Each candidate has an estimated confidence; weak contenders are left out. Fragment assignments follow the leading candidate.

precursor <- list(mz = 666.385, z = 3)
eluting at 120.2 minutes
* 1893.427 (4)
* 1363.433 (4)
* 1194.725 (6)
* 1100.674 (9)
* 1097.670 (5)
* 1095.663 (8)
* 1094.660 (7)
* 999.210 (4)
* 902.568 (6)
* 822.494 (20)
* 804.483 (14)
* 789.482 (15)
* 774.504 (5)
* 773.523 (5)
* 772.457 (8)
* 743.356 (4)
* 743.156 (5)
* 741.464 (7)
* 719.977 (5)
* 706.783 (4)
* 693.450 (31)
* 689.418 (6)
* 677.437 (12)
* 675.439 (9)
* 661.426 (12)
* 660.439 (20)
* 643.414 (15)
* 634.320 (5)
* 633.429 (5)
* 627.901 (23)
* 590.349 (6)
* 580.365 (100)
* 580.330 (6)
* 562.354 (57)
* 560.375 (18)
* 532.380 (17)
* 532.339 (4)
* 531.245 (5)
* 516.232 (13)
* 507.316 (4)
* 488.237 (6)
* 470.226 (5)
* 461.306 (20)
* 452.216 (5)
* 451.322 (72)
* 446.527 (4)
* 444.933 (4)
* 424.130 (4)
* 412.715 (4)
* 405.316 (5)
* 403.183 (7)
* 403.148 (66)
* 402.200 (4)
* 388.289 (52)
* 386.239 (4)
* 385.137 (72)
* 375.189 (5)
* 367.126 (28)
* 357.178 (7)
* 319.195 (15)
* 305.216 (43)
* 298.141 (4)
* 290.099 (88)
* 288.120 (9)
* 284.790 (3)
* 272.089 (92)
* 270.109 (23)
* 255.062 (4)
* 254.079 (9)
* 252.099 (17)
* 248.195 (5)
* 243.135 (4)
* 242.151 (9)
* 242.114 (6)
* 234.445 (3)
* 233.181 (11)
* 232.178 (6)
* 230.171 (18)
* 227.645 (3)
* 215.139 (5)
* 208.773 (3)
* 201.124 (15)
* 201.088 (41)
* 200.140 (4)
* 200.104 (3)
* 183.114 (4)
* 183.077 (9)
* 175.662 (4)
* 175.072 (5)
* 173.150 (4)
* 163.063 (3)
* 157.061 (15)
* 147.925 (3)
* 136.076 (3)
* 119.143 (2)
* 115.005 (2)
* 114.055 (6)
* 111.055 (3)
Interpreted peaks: y1 = 451.322, y2 = 580.365, y3 = 693.450, y4 = 822.494, y5++ = 627.901, y6++ = 677.437, y7++ = 741.464, b1 = 114.055, b2 = 201.088, b3 = 288.120, b4 = 403.148, b5 = 516.232, b7 = 743.356, y2-H2O = 562.354, y3-H2O = 675.439, y4-H2O = 804.483, b2-H2O = 183.077, b3-H2O = 270.109, b4-H2O = 385.137, a5 = 488.237, internal-SS-H2O = 157.061, internal-SS = 175.072, internal-EL-CO = 215.139, internal-IQ = 242.151, internal-EL = 243.135, internal-SSD-H2O = 272.089, internal-SSD = 290.099, internal-DIQ = 357.178, internal-SSDI = 403.183, internal-VK(+304.21) = 532.380, internal-VK(+304.21)E-H2O = 643.414, internal-QVK(+304.21) = 660.439, internal-VK(+304.21)E = 661.426, internal-IQVK(+304.21) = 773.523, internal-VK(+304.21)EL = 774.504, internal-QVK(+304.21)E = 789.482, intact tag = 305.216
Proposed peptide: (+42.01)-ASSDIQVK(+304.21)ELEK(+304.21) - 99%
Matched intensity: 69%
Source protein: Stathmin (Stmn1, P54227)
Residues: 2-13
Protein's organism: Mus musculus
Neutral mass: 1996.133 Da

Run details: The specimen is from Mus musculus. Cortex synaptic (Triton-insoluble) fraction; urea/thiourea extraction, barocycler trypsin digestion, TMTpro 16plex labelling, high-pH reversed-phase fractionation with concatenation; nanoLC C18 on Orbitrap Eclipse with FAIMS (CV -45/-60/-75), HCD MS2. Conditions of this sample: strain: Ts65Dn x B6C3F1 offspring; material: cerebral cortex synaptic fraction; extract: Triton-insoluble synaptic fraction. Protease for the digest: trypsin.